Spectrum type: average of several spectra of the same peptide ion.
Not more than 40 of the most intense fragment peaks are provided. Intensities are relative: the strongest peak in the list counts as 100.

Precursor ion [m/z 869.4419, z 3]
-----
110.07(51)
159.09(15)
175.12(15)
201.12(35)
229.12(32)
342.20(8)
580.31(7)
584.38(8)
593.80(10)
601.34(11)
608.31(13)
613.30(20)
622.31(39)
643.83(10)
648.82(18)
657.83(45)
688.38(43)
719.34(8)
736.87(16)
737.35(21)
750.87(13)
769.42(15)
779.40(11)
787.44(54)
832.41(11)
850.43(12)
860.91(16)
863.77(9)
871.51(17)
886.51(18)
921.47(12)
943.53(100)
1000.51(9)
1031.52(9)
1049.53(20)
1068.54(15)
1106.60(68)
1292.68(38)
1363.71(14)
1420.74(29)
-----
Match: EVLEHEIAQHGAWYGVVSNAGIAR (confidence 99%)
Calculated monoisotopic mass: 2605.3037 Da | Explained intensity: 91% | Backbone bonds with an ion: 18 of 23 | Order not shown by the fragments: E1-V2, N19-A23
Ion assignments: {"175.12": "y1", "601.34": "y6", "688.38": "y7", "787.44": "y8", "886.51": "y9", "943.53": "y10", "1106.60": "y11", "1292.68": "y12", "1363.71": "y13", "1420.74": "y14", "779.40": "y15++", "1068.54": "y20++", "229.12": "b2", "342.20": "b3", "608.31": "b5", "737.35": "b6", "850.43": "b7", "921.47": "b8", "1049.53": "b9", "593.80": "b10++", "622.31": "b11++", "657.83": "b12++", "750.87": "b13++", "860.91": "b15++", "719.34": "b6-H2O", "1031.52": "b9-H2O", "613.30": "b11-H2O++", "648.82": "b12-H2O++", "201.12": "a2", "580.31": "a5", "863.77": "precursor-NH3+++", "110.07": "imm(H)", "159.09": "imm(W)"}

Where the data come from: Material from Escherichia coli was analysed. The data were collected using HCD fragmentation.